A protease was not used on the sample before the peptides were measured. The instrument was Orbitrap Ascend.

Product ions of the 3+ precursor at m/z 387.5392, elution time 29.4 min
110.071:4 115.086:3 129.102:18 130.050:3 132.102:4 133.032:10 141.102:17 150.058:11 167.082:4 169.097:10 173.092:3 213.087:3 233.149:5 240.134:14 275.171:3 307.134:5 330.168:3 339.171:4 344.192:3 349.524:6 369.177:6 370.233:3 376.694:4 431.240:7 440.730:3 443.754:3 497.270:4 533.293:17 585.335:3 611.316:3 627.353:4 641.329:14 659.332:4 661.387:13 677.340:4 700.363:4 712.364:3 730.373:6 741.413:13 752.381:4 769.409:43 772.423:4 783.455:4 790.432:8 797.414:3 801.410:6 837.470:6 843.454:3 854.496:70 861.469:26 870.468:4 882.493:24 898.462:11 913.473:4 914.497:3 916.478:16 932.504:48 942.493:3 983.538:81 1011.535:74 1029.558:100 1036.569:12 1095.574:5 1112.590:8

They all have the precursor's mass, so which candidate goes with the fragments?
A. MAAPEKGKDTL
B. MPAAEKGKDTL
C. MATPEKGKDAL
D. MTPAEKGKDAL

Candidate B.

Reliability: high
Ion assignments:
1029.558 → y_10
932.504 → y_9
861.469 → y_8
533.293 → y_5
240.134 → internal-PAA
661.387 → y_6
790.432 → y_7
431.240 → y_8++
369.177 → internal-PAAE
233.149 → y_2
132.102 → y_1
497.270 → internal-PAAEK
772.423 → y_7-H2O
914.497 → y_9-H2O
843.454 → y_8-H2O
330.168 → y_3-H2O